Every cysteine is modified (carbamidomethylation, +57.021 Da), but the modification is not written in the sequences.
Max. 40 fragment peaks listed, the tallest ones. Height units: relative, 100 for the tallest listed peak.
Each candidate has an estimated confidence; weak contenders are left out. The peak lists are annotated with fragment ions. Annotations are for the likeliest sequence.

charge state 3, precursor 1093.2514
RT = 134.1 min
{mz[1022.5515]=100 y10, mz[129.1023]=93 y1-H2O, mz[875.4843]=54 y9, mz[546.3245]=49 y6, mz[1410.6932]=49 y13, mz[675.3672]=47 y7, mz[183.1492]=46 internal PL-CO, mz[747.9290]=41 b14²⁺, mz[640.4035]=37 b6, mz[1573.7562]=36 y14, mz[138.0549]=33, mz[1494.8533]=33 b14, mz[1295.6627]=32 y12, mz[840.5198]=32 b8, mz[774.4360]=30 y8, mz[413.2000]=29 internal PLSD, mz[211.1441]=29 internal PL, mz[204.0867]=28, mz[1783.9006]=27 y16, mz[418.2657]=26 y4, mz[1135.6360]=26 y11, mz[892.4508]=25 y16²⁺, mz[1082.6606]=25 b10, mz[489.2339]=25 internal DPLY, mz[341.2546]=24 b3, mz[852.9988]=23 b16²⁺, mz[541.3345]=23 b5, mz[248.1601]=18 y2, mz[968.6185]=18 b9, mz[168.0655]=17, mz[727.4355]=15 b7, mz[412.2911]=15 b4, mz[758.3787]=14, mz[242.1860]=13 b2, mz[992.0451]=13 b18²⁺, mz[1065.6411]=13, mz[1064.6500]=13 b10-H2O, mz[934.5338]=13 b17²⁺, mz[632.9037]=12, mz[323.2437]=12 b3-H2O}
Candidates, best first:
- KLVAEVSLKNPLSDPLYDCIFTVEGAGLTK, 0.99
Formula: C148H241N35O46S
Theoretical neutral mass: 3276.7316 Da
Explained intensity: 90%
Bonds covered: 21 of 29
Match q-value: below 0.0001
Source protein: Protein-glutamine gamma-glutamyltransferase 2 (Tgm2, P21981)
Position in protein: 601-630
Taxon: Mus musculus
Neutral mass: 3276.732 Da

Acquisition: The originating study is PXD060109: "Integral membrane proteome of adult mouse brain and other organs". The origin of the sample is Mus musculus. Sample details: genotype: wild type; material: bladder; extract: integral membrane fraction (carbonate-extracted); time: adult. Proteins were digested with trypsin.